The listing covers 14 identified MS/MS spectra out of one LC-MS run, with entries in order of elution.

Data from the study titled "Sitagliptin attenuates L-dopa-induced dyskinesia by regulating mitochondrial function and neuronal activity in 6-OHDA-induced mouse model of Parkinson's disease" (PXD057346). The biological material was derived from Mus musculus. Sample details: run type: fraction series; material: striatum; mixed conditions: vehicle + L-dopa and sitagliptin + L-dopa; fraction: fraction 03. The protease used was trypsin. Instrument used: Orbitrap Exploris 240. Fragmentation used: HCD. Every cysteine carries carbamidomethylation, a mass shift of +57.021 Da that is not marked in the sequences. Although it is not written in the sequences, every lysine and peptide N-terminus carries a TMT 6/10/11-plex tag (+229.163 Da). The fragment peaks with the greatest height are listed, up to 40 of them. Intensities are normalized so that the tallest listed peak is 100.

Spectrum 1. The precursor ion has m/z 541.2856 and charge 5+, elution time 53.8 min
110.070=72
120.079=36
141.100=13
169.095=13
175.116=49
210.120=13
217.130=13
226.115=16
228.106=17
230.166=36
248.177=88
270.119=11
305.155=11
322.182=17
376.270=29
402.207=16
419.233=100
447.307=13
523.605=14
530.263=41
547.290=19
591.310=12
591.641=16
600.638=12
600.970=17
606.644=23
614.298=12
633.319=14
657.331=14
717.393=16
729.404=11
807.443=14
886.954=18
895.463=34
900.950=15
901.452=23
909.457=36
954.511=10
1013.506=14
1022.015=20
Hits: {"QWSQCAVHLRPPGAPAGLQPFR": "90%"}
Elemental formula: C119[13C]4H189N36[15N]O30S; Bond coverage: 8 of 21; Taxon: Mus musculus; Observed mass: 2701.392 Da; Order not fixed by the main ion series: Q1-V7, H8-A14, P15-A16
Assignments:
110.070=72 Imm-H
120.079=36 Imm-F
141.100=13 internal-AP-28
169.095=13 internal-AP
175.116=49 y_1
210.120=13 y_3(2+)
217.130=13 ?
226.115=16 internal-QP
228.106=17 ?
230.166=36 tag ion
248.177=88 ?
270.119=11 ?
305.155=11 y_2-17
322.182=17 y_2
376.270=29 ?
402.207=16 y_3-17
419.233=100 y_3
447.307=13 ?
523.605=14 ?
530.263=41 y_4-17
547.290=19 y_4
591.310=12 ?
591.641=16 ?
600.638=12 ?
600.970=17 ?
606.644=23 b_14(3+)
614.298=12 b_3-17
633.319=14 ?
657.331=14 ?
717.393=16 y_6
729.404=11 ?
807.443=14 y_15(2+)
886.954=18 ?
895.463=34 ?
900.950=15 b_14-17(2+)
901.452=23 b_14-17(2+) M+1
909.457=36 b_14(2+)
954.511=10 ?
1013.506=14 b_17-17(2+)
1022.015=20 b_17(2+)

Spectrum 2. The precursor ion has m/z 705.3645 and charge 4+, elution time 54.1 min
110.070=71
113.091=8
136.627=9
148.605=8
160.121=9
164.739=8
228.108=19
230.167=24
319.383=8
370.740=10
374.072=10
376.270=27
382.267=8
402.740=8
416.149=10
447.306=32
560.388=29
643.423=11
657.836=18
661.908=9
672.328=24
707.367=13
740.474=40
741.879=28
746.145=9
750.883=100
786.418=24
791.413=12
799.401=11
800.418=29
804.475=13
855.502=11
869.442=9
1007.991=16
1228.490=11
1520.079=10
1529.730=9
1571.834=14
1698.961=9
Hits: {"IETGVRQGDEVSVHYDPM[+15.9949]IAK": "90%"}
Elemental formula: C117[13C]8H202N30[15N]2O39S; Bond coverage: 8 of 20; Taxon: Mus musculus; Observed mass: 2817.429 Da; Order not fixed by the main ion series: I1-E10, H14-D16, P17-M18
Assignments:
110.070=71 Imm-H
113.091=8 ?
136.627=9 ?
148.605=8 ?
160.121=9 ?
164.739=8 ?
228.108=19 ?
230.167=24 tag ion
319.383=8 ?
370.740=10 y_5-64(2+)
374.072=10 ?
376.270=27 y_1
382.267=8 ?
402.740=8 y_5(2+)
416.149=10 internal-HYD
447.306=32 y_2
560.388=29 y_3
643.423=11 y_4-64
657.836=18 b_10(2+)
661.908=9 ?
672.328=24 b_16(3+)
707.367=13 b_11(2+)
740.474=40 y_5-64
741.879=28 b_12-18(2+)
746.145=9 ?
750.883=100 b_12(2+)
786.418=24 ?
791.413=12 b_13-18(2+)
799.401=11 ?
800.418=29 b_13(2+)
804.475=13 y_5
855.502=11 y_6-64
869.442=9 ?
1007.991=16 b_16(2+)
1228.490=11 ?
1520.079=10 ?
1529.730=9 ?
1571.834=14 ?
1698.961=9 ?

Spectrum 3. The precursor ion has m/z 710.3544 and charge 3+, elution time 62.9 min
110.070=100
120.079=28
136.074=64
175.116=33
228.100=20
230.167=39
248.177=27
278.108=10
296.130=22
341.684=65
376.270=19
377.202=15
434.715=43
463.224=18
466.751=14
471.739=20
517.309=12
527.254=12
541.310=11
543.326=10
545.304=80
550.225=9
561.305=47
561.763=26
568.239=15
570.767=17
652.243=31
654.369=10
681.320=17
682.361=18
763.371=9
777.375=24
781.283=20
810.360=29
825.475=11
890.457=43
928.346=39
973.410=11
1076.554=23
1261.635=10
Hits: {"SVEHADGQSVLTDSLWR": "99%"}
Elemental formula: C89[13C]4H146N25[15N]O31; Bond coverage: 11 of 16; Observed mass: 2128.041 Da; Order not fixed by the main ion series: S1-E3, T12-D13, S14-W16
Assignments:
110.070=100 Imm-H
120.079=28 ?
136.074=64 ?
175.116=33 y_1
228.100=20 ?
230.167=39 tag ion
248.177=27 ?
278.108=10 ?
296.130=22 ?
341.684=65 b_4(2+)
376.270=19 ?
377.202=15 b_5(2+)
434.715=43 b_6(2+)
463.224=18 b_7(2+)
466.751=14 ?
471.739=20 ?
517.309=12 a_3
527.254=12 b_8(2+)
541.310=11 ?
543.326=10 ?
545.304=80 b_3
550.225=9 ?
561.305=47 y_4
561.763=26 b_9-18(2+)
568.239=15 ?
570.767=17 b_9(2+)
652.243=31 ?
654.369=10 a_4
681.320=17 ?
682.361=18 b_4
763.371=9 ?
777.375=24 y_6
781.283=20 ?
810.360=29 ?
825.475=11 ?
890.457=43 y_7
928.346=39 ?
973.410=11 ?
1076.554=23 y_9
1261.635=10 y_11

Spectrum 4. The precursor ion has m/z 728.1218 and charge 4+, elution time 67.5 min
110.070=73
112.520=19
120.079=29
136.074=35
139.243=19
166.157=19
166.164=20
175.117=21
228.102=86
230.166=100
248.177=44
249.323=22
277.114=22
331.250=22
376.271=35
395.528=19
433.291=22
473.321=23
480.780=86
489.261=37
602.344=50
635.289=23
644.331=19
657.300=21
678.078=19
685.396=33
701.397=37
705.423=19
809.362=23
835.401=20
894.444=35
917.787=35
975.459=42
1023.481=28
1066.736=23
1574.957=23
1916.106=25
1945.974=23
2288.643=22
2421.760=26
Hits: {"GMALYEEEQVERIGDIEERGK": "90%"}
Elemental formula: C119[13C]8H207N31[15N]2O42S; Bond coverage: 8 of 20; Taxon: Mus musculus; Observed mass: 2908.458 Da; Order not fixed by the main ion series: G1-A3, Y5-E6, E8-E11, R12-D15, I16-R19
Assignments:
110.070=73 ?
112.520=19 ?
120.079=29 ?
136.074=35 Imm-Y
139.243=19 ?
166.157=19 ?
166.164=20 ?
175.117=21 ?
228.102=86 ?
230.166=100 tag ion
248.177=44 ?
249.323=22 ?
277.114=22 ?
331.250=22 ?
376.271=35 y_1
395.528=19 ?
433.291=22 y_2
473.321=23 ?
480.780=86 y_6(2+)
489.261=37 b_3
602.344=50 b_4
635.289=23 ?
644.331=19 ?
657.300=21 ?
678.078=19 ?
685.396=33 ?
701.397=37 y_10(2+)
705.423=19 ?
809.362=23 ?
835.401=20 ?
894.444=35 b_6
917.787=35 ?
975.459=42 b_15(2+)
1023.481=28 b_7
1066.736=23 ?
1574.957=23 ?
1916.106=25 ?
1945.974=23 ?
2288.643=22 ?
2421.760=26 ?

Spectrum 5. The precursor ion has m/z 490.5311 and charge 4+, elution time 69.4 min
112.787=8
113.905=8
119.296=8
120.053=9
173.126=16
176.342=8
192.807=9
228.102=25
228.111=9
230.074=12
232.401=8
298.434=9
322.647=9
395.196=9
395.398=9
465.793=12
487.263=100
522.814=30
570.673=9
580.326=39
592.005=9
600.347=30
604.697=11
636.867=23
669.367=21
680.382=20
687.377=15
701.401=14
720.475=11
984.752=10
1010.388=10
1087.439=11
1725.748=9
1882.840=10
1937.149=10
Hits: {"AADISLDNLVEGKR": "90%"}
Elemental formula: C79[13C]8H149N21[15N]2O27; Bond coverage: 6 of 13; Observed mass: 1958.095 Da; Order not fixed by the main ion series: A1-D3, L9-R14
Assignments:
112.787=8 ?
113.905=8 ?
119.296=8 ?
120.053=9 ?
173.126=16 ?
176.342=8 ?
192.807=9 ?
228.102=25 ?
228.111=9 ?
230.074=12 internal-DN
232.401=8 ?
298.434=9 ?
322.647=9 ?
395.196=9 ?
395.398=9 ?
465.793=12 y_6(2+)
487.263=100 b_3
522.814=30 y_7(2+)
570.673=9 ?
580.326=39 y_8(2+)
592.005=9 ?
600.347=30 b_4
604.697=11 ?
636.867=23 y_9(2+)
669.367=21 b_5-18
680.382=20 y_10(2+)
687.377=15 b_5
701.401=14 y_4-17
720.475=11 ?
984.752=10 ?
1010.388=10 ?
1087.439=11 ?
1725.748=9 ?
1882.840=10 ?
1937.149=10 ?

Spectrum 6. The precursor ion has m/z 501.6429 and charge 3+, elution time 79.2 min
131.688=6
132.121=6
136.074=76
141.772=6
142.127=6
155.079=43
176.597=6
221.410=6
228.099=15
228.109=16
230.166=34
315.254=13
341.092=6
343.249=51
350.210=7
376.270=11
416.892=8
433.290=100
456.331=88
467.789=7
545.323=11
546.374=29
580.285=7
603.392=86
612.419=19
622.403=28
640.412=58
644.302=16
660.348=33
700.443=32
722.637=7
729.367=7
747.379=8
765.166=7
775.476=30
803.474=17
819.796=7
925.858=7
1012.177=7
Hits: {"LLPSYPGIGK": "99%"}
Elemental formula: C66[13C]8H121N13[15N]2O17; Bond coverage: 8 of 9; Taxon: Mus musculus; Observed mass: 1501.907 Da; Order not fixed by the main ion series: P3-S4
Assignments:
131.688=6 ?
132.121=6 ?
136.074=76 Imm-Y
141.772=6 ?
142.127=6 ?
155.079=43 internal-PG
176.597=6 ?
221.410=6 ?
228.099=15 ?
228.109=16 ?
230.166=34 tag ion
315.254=13 a_1
341.092=6 ?
343.249=51 b_1
350.210=7 ?
376.270=11 y_1
416.892=8 ?
433.290=100 y_2
456.331=88 b_2
467.789=7 ?
545.323=11 ?
546.374=29 y_3
580.285=7 ?
603.392=86 y_4
612.419=19 a_4
622.403=28 b_4-18
640.412=58 b_4
644.302=16 ?
660.348=33 ?
700.443=32 y_5
722.637=7 ?
729.367=7 ?
747.379=8 ?
765.166=7 ?
775.476=30 a_5
803.474=17 b_5
819.796=7 ?
925.858=7 ?
1012.177=7 ?
Apparently also in the isolation window: ALMDSLGPEWR, charge 3, m/z 501.93; its peaks: b_3 545.32, y_5 644.30, b_4 660.35, b_5 747.38

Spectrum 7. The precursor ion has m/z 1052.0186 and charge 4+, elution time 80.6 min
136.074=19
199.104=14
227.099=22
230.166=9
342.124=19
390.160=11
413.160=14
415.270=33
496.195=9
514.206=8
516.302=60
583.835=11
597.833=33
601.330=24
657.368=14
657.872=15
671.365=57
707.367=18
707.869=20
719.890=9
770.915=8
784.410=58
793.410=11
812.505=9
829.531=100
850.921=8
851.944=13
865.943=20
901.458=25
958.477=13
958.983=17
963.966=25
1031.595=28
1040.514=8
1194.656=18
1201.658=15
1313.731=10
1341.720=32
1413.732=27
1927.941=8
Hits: {"SKIEDYFPEYANYTVPEDATPDAGEDPKVTR": "90%"}
Elemental formula: C180[13C]12H289N40[15N]3O62; Bond coverage: 14 of 30; Taxon: Mus musculus; Observed mass: 4204.045 Da; Order not fixed by the main ion series: S1-D5, Y13-V15, P16-E17, A19-T20, P21-D22, A23-D26, P27-R31
Assignments:
136.074=19 Imm-Y
199.104=14 internal-TP
227.099=22 internal-PE
230.166=9 tag ion
342.124=19 internal-PED
390.160=11 internal-PEY
413.160=14 internal-PEDA
415.270=33 y_5(2+)
496.195=9 ?
514.206=8 internal-PEDAT
516.302=60 b_5(2+)
583.835=11 ?
597.833=33 b_6(2+)
601.330=24 y_9(2+)
657.368=14 ?
657.872=15 ?
671.365=57 b_7(2+)
707.367=18 y_11(2+)
707.869=20 y_11(2+) M+1
719.890=9 b_8(2+)
770.915=8 ?
784.410=58 b_9(2+)
793.410=11 y_13(2+)
812.505=9 y_5-17
829.531=100 y_5
850.921=8 y_14(2+)
851.944=13 ?
865.943=20 b_10(2+)
901.458=25 b_11(2+)
958.477=13 b_12(2+)
958.983=17 b_12(2+) M+1
963.966=25 y_16(2+)
1031.595=28 b_5
1040.514=8 ?
1194.656=18 b_6
1201.658=15 y_9
1313.731=10 a_7
1341.720=32 b_7
1413.732=27 y_11
1927.941=8 ?

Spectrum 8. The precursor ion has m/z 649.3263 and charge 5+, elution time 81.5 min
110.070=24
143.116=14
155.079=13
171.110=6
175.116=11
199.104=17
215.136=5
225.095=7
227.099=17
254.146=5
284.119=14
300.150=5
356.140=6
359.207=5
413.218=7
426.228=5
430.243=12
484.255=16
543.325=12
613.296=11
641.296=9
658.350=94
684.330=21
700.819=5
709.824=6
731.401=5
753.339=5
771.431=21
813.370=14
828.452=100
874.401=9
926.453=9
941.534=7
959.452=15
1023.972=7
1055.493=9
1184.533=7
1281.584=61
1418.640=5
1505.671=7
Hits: {"EALDLGITGPEGIEISHPEELEAEATHR": "99%"}
Elemental formula: C137[13C]4H225N36[15N]O50; Bond coverage: 22 of 27; Taxon: Mus musculus; Observed mass: 3241.595 Da; Order not fixed by the main ion series: T8-P10, G12-I13, E14-I15, T26-H27
Assignments:
110.070=24 Imm-H
143.116=14 internal-LG-28
155.079=13 internal-GP
171.110=6 internal-LG
175.116=11 y_1
199.104=17 internal-PE-28
215.136=5 internal-IT
225.095=7 internal-SH
227.099=17 internal-PE
254.146=5 ?
284.119=14 internal-GPE
300.150=5 internal-ALD
356.140=6 internal-PEE
359.207=5 b_1
413.218=7 y_3
426.228=5 ?
430.243=12 b_2
484.255=16 y_4
543.325=12 b_3
613.296=11 y_5
641.296=9 y_11(2+)
658.350=94 b_4
684.330=21 y_6
700.819=5 y_12-18(2+)
709.824=6 y_12(2+)
731.401=5 ?
753.339=5 y_13(2+)
771.431=21 b_5
813.370=14 y_7
828.452=100 b_6
874.401=9 y_15(2+)
926.453=9 y_8
941.534=7 b_7
959.452=15 y_17(2+)
1023.972=7 y_18(2+)
1055.493=9 y_9
1184.533=7 y_10
1281.584=61 y_11
1418.640=5 y_12
1505.671=7 y_13

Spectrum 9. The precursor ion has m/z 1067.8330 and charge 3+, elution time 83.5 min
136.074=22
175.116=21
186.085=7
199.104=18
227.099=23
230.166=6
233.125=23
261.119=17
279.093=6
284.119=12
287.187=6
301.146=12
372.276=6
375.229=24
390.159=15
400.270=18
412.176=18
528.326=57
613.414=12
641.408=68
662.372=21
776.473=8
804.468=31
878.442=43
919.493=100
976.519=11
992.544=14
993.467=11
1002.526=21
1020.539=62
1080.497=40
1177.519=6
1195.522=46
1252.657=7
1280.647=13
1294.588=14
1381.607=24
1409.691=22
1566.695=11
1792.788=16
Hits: {"GIQLYDTPYEPEGQSVDSDSESTVSLR": "99%"}
Elemental formula: C134[13C]4H214N33[15N]O53; Bond coverage: 18 of 26; Taxon: Mus musculus; Observed mass: 3200.477 Da; Order not fixed by the main ion series: P8-Y9, P11-E12, G13-S15, S20-E21, S22-V24, S25-L26
Assignments:
136.074=22 Imm-Y
175.116=21 y_1
186.085=7 internal-GQ
199.104=18 internal-TP
227.099=23 internal-EP
230.166=6 tag ion
233.125=23 internal-PY-28
261.119=17 internal-PY
279.093=6 internal-YD
284.119=12 internal-PEG
287.187=6 b_1
301.146=12 ?
372.276=6 a_2
375.229=24 y_3
390.159=15 internal-PYE
400.270=18 b_2
412.176=18 internal-PEGQ
528.326=57 b_3
613.414=12 a_4
641.408=68 b_4
662.372=21 y_6
776.473=8 a_5
804.468=31 b_5
878.442=43 y_8
919.493=100 b_6
976.519=11 ?
992.544=14 a_7
993.467=11 y_9
1002.526=21 b_7-18
1020.539=62 b_7
1080.497=40 y_10
1177.519=6 y_11-18
1195.522=46 y_11
1252.657=7 a_9
1280.647=13 b_9
1294.588=14 y_12
1381.607=24 ?
1409.691=22 b_10
1566.695=11 y_15
1792.788=16 y_17

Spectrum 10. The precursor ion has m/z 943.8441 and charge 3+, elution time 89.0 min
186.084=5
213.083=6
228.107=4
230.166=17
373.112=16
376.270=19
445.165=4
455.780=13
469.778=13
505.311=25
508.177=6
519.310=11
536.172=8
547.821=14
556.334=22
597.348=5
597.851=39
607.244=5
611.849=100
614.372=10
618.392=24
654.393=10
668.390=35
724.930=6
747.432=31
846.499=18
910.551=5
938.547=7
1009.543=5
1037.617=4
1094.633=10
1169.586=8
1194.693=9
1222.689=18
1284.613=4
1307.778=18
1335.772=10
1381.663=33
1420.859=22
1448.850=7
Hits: {"IRDQPVVGQLIPDCYVELEK": "99%"}
Elemental formula: C121[13C]8H211N29[15N]2O37S; Bond coverage: 14 of 19; Taxon: Mus musculus; Observed mass: 2828.510 Da; Order not fixed by the main ion series: I1-D3, Q4-V6, C14-Y15
Assignments:
186.084=5 internal-GQ
213.083=6 internal-PD
228.107=4 ?
230.166=17 tag ion
373.112=16 internal-PDC
376.270=19 y_1
445.165=4 ?
455.780=13 ?
469.778=13 b_6(2+)
505.311=25 y_2
508.177=6 ?
519.310=11 b_7(2+)
536.172=8 internal-PDCY
547.821=14 b_8(2+)
556.334=22 ?
597.348=5 b_3-17
597.851=39 ?
607.244=5 ?
611.849=100 b_9(2+)
614.372=10 b_3
618.392=24 y_3
654.393=10 ?
668.390=35 b_10(2+)
724.930=6 b_11(2+)
747.432=31 y_4
846.499=18 y_5
910.551=5 a_6
938.547=7 b_6
1009.543=5 ?
1037.617=4 b_7
1094.633=10 b_8
1169.586=8 y_7
1194.693=9 a_9
1222.689=18 b_9
1284.613=4 y_8
1307.778=18 a_10
1335.772=10 b_10
1381.663=33 y_9
1420.859=22 a_11
1448.850=7 b_11

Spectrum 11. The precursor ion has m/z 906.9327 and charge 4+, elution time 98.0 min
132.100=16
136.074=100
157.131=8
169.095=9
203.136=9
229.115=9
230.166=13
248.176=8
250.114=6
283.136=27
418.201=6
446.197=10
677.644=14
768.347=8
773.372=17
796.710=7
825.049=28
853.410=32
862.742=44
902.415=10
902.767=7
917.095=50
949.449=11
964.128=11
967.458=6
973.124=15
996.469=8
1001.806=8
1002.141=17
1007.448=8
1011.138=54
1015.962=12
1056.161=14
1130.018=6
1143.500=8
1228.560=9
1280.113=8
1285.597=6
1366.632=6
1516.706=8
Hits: {"LGEEDEQGWCRGRLDSGQLGLYPANYVEAI": "90%"}
Elemental formula: C155[13C]4H243N42[15N]O52S; Bond coverage: 12 of 29; Taxon: Mus musculus; Observed mass: 3623.702 Da; Order not fixed by the main ion series: L1-D5, Q7-D15, S16-Q18, L19-G20, Y26-E28
Assignments:
132.100=16 y_1
136.074=100 Imm-Y
157.131=8 ?
169.095=9 internal-PA
203.136=9 y_2
229.115=9 internal-LD
230.166=13 tag ion
248.176=8 ?
250.114=6 ?
283.136=27 internal-PAN
418.201=6 ?
446.197=10 internal-YPAN
677.644=14 b_15(3+)
768.347=8 b_18(3+)
773.372=17 b_5
796.710=7 ?
825.049=28 b_20(3+)
853.410=32 ?
862.742=44 b_21(3+)
902.415=10 b_6
902.767=7 ?
917.095=50 b_22(3+)
949.449=11 b_23(3+)
964.128=11 ?
967.458=6 ?
973.124=15 b_24(3+)
996.469=8 ?
1001.806=8 ?
1002.141=17 ?
1007.448=8 b_15-17(2+)
1011.138=54 b_25(3+)
1015.962=12 b_15(2+)
1056.161=14 ?
1130.018=6 ?
1143.500=8 b_18-17(2+)
1228.560=9 b_20-17(2+)
1280.113=8 ?
1285.597=6 ?
1366.632=6 b_22-17(2+)
1516.706=8 ?

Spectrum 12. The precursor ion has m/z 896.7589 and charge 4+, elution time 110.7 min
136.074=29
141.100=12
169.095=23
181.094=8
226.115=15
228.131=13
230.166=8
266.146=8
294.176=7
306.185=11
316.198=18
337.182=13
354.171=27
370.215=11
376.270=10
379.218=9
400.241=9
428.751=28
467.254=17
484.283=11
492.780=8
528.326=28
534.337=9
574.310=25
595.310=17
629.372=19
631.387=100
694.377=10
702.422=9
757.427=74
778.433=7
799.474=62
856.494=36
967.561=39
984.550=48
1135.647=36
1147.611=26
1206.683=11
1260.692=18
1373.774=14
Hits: {"AGGITQVQYILPTLPQQLQVAPAPAPAPGTK": "99%"}
Elemental formula: C159[13C]8H273N39[15N]2O45; Bond coverage: 16 of 30; Taxon: Mus musculus; Observed mass: 3583.006 Da; Order not fixed by the main ion series: A1-I4, P12-V20, P22-A23, P24-A25, G29-T30
Assignments:
136.074=29 Imm-Y
141.100=12 internal-AP-28
169.095=23 internal-AP
181.094=8 ?
226.115=15 internal-PQ
228.131=13 internal-QV
230.166=8 tag ion
266.146=8 internal-PAP
294.176=7 ?
306.185=11 ?
316.198=18 y_4(2+)
337.182=13 internal-APAP
354.171=27 internal-PQQ
370.215=11 ?
376.270=10 y_1
379.218=9 ?
400.241=9 y_6(2+)
428.751=28 ?
467.254=17 internal-LPQQ
484.283=11 y_8(2+)
492.780=8 ?
528.326=28 b_4
534.337=9 y_3
574.310=25 ?
595.310=17 internal-PQQLQ
629.372=19 b_5
631.387=100 y_4
694.377=10 internal-PQQLQV
702.422=9 y_5
757.427=74 b_6
778.433=7 ?
799.474=62 y_6
856.494=36 b_7
967.561=39 y_8
984.550=48 b_8
1135.647=36 y_10
1147.611=26 b_9
1206.683=11 y_11
1260.692=18 b_10
1373.774=14 b_11

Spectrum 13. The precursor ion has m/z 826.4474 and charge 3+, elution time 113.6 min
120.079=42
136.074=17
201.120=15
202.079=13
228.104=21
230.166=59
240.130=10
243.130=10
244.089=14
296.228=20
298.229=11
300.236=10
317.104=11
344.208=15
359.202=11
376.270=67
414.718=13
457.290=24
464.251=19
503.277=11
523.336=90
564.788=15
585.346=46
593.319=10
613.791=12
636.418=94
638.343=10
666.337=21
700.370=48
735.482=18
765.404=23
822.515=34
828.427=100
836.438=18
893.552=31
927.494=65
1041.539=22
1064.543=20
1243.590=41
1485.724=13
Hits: {"NIQDQVNSDLEVASVLFK": "99%"}
Elemental formula: C104[13C]8H183N25[15N]2O35; Bond coverage: 15 of 17; Taxon: Mus musculus; Observed mass: 2476.320 Da; Order not fixed by the main ion series: S8-D9, L10-E11
Assignments:
120.079=42 Imm-F
136.074=17 ?
201.120=15 ?
202.079=13 internal-NS
228.104=21 ?
230.166=59 tag ion
240.130=10 ?
243.130=10 internal-LE
244.089=14 internal-QD
296.228=20 ?
298.229=11 ?
300.236=10 ?
317.104=11 internal-NSD
344.208=15 b_1
359.202=11 ?
376.270=67 y_1
414.718=13 ?
457.290=24 b_2
464.251=19 ?
503.277=11 ?
523.336=90 y_2
564.788=15 ?
585.346=46 b_3
593.319=10 ?
613.791=12 ?
636.418=94 y_3
638.343=10 ?
666.337=21 ?
700.370=48 b_4
735.482=18 y_4
765.404=23 ?
822.515=34 y_5
828.427=100 b_5
836.438=18 ?
893.552=31 y_6
927.494=65 b_6
1041.539=22 b_7
1064.543=20 ?
1243.590=41 b_9
1485.724=13 b_11

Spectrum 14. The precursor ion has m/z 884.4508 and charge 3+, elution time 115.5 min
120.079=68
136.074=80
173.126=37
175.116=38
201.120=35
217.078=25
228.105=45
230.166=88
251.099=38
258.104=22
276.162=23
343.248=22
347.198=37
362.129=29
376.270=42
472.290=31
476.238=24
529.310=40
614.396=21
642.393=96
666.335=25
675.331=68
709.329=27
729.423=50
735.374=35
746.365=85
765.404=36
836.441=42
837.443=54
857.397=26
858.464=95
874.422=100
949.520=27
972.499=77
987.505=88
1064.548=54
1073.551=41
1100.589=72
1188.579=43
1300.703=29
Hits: {"LEGLSENTDYTVLLQAAQEATR": "99%"}
Elemental formula: C111[13C]4H188N29[15N]O41; Bond coverage: 19 of 21; Taxon: Mus musculus; Observed mass: 2650.331 Da; Order not fixed by the main ion series: T11-V12, A17-Q18
Assignments:
120.079=68 ?
136.074=80 Imm-Y
173.126=37 internal-LS-28
175.116=38 y_1
201.120=35 internal-LS
217.078=25 internal-SE
228.105=45 ?
230.166=88 tag ion
251.099=38 ?
258.104=22 internal-QE
276.162=23 y_2
343.248=22 b_1
347.198=37 y_3
362.129=29 ?
376.270=42 ?
472.290=31 b_2
476.238=24 y_4
529.310=40 b_3
614.396=21 a_4
642.393=96 b_4
666.335=25 ?
675.331=68 y_6
709.329=27 ?
729.423=50 b_5
735.374=35 ?
746.365=85 y_7
765.404=36 ?
836.441=42 ?
837.443=54 ?
857.397=26 y_8-17
858.464=95 b_6
874.422=100 y_8
949.520=27 ?
972.499=77 b_7
987.505=88 y_9
1064.548=54 ?
1073.551=41 b_8
1100.589=72 y_10
1188.579=43 b_9
1300.703=29 y_12